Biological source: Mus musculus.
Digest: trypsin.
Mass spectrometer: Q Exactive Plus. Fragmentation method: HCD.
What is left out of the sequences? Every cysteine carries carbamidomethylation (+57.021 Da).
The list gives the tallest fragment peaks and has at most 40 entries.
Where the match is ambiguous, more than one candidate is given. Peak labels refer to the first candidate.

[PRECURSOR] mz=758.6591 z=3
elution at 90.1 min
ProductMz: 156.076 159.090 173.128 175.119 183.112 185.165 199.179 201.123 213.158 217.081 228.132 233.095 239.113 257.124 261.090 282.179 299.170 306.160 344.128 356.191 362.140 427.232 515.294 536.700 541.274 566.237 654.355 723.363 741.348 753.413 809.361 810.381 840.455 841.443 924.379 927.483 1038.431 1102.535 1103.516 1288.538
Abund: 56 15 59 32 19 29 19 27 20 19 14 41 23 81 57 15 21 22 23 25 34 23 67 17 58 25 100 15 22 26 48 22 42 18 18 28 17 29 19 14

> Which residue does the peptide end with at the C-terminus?
H = histidine.

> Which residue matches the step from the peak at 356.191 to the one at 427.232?
Peak-to-peak difference 71.041; matches alanine (A), residue mass 71.037.

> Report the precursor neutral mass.
The expression (m/z − 1.00728) × 3 evaluates to 2272.955 Da.

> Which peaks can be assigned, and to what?
156.076 [y1], 257.124 [y2], 356.191 [y3], 427.232 [y4], 541.274 [y5], 654.355 [y6], 840.455 [y8], 927.483 [y9], 261.090 [b2], 362.140 [b3], 239.113 [y2-18], 344.128 [b3-18], 233.095 [a2], 173.128 [int VT-28], 183.112 [int VT-18], 185.165 [int VI-28], 201.123 [int VT], 213.158 [int VI], 217.081 [int TD], 228.132 [int IN], 299.170 [int INA]

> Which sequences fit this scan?
METYCNSGSTDTSSVINAVTH
Estimated confidence: high
Alternative assignments: none

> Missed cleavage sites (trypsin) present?
No site was missed.

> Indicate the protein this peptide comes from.
D-beta-hydroxybutyrate dehydrogenase, mitochondrial (Bdh1, Q80XN0), residues 284 to 304.